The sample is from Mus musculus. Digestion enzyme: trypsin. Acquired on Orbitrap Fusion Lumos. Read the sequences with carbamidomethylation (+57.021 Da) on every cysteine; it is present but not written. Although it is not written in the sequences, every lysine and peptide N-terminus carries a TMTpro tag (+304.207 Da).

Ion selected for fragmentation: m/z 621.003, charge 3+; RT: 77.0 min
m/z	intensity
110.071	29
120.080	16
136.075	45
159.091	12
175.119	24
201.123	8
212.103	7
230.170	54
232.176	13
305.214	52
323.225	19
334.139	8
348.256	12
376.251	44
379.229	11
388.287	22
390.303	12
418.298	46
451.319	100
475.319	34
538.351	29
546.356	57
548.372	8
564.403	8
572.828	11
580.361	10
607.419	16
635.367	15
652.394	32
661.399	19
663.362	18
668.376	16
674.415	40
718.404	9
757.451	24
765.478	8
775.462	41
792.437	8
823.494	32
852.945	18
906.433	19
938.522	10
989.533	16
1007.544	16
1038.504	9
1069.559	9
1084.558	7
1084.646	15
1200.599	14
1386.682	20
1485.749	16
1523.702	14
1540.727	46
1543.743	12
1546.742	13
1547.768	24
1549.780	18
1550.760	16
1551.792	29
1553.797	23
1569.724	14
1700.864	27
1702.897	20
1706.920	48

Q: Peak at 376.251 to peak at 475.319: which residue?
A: The gap amounts to 99.068; the matching residue is valine (V) at residue mass 99.068.

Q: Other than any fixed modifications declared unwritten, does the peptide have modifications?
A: No reportable modification.

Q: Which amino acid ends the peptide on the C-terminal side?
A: Arginine [R].

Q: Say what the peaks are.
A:
175.119	y1 +R
607.419	y2 +K
823.494	y4 +SE
938.522	y5 +D
1069.559	y6 +M
1200.599	y7 +M
1386.682	y8 +W
1485.749	y9 +V
376.251	b1 +A
475.319	b2 +V
661.399	b3 +W
792.437	b4 +M
1038.504	b6 +MD
348.256	a1
159.091	Imm-W
305.214	intact tag

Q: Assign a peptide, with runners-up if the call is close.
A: AVWMMDSEKR
ID confidence: 0.99
Likely also present: LQQTYSALNSK [z=3] - y1 451.319, y2 538.351, b2 546.356, y3 652.394, b3 674.415, y4 765.478, b4 775.462